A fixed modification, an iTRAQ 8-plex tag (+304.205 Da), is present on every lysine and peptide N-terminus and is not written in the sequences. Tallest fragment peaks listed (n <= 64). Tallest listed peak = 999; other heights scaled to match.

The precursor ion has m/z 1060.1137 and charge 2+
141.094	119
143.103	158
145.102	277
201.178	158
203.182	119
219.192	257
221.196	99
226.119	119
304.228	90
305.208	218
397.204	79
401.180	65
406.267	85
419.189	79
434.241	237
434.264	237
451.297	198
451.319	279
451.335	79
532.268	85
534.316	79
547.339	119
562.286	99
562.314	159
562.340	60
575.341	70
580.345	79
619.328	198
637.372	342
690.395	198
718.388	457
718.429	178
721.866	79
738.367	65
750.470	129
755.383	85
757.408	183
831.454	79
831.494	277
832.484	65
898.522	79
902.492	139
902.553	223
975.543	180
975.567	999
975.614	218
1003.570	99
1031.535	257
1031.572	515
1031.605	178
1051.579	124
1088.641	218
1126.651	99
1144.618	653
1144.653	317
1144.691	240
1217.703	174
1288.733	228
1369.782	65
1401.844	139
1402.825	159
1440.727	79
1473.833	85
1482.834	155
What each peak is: [(406.267, "a1+"), (451.319, "y1+"), (534.316, "a2+"), (562.314, "b2+"), (562.340, "y2-H2O+"), (619.328, "b3+"), (637.372, "y3+"), (750.470, "y4+"), (831.494, "b5+"), (975.567, "y6+"), (1003.570, "a7+"), (1031.572, "b7+"), (1088.641, "y7+"), (1126.651, "b8-H2O+"), (1144.653, "b8+"), (1217.703, "y8+"), (1288.733, "y9+"), (1369.782, "b10+"), (1401.844, "y10+"), (1482.834, "b11+")]
Rank 1: EQGVIAEIPQLGEK
Estimated probability: 99%
Other candidates: none found
Mods: only the fixed ones
Chemical formula: C80[13C]14H159N23[15N]2O29
Calculated mass: 2118.2146 Da
Bond coverage: 10 of 13
Protein's organism: Thermococcus eurythermalis
Measured neutral mass: 2118.213 Da
Order taken from the database: E1-Q2, P9-Q10, G12-E13

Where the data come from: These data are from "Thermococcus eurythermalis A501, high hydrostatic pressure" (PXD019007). The sample was taken from Thermococcus eurythermalis. Experimental condition: strain: A501; material: cells; medium: Thermococcales rich medium; genome: CP008887-CP008888. The digest was prepared with trypsin. The mass spectrometer was TripleTOF 5600.